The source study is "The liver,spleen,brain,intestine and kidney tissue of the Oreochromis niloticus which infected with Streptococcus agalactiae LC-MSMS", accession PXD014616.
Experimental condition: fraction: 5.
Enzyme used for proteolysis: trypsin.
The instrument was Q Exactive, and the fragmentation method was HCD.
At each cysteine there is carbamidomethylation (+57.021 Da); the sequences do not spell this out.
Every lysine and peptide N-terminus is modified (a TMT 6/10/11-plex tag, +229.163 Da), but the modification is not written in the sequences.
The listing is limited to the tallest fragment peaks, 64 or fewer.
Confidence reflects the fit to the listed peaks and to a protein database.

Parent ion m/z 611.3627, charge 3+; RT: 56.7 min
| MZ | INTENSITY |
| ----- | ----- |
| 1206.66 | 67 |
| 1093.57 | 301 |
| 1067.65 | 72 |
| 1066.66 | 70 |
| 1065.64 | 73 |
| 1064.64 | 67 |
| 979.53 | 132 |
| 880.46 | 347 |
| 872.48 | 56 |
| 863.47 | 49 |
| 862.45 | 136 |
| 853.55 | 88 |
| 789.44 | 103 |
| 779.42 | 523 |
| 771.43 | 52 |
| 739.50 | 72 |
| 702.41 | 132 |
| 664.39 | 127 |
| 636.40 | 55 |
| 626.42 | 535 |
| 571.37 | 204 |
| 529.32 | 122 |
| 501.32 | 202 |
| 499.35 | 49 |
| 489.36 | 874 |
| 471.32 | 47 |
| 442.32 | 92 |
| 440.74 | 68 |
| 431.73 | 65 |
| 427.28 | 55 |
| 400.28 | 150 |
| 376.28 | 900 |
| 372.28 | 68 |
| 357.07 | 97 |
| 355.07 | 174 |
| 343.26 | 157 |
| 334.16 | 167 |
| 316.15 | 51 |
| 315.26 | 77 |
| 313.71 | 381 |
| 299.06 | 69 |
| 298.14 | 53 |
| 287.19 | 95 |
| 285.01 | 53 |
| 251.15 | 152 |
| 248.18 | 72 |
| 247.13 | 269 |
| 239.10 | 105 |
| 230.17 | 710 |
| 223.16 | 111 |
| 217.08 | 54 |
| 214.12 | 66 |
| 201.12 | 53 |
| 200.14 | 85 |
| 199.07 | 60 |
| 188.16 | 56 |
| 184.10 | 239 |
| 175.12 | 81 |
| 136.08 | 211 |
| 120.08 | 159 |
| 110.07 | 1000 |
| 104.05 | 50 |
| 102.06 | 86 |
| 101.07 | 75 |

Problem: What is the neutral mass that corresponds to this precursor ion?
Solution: Neutral mass: 1831.066 Da; formula: (m/z − 1.00728) × 3.

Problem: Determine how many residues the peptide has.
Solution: Number of residues: 12.

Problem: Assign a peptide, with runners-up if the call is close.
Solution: GITYDTVNIHLK
Estimated confidence: 99%

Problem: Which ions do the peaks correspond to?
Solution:
110.07	immonium H
376.28	y1
489.36	y2
230.17	tag ion
626.42	y3
779.42	b5
313.71	y3^2
880.46	b6
1093.57	b8
136.08	immonium Y
501.32	b3
251.15	internal-IH
400.28	b2
862.45	b6-18
979.53	b7
664.39	b4
223.16	internal-IH-28
287.19	b1
853.55	y5
739.50	y4
372.28	a2
1206.66	b9
214.12	internal-VN
199.07	internal-DT-18
427.28	y5^2
217.08	internal-DT
298.14	internal-DTV-18
201.12	internal-TV
316.15	internal-DTV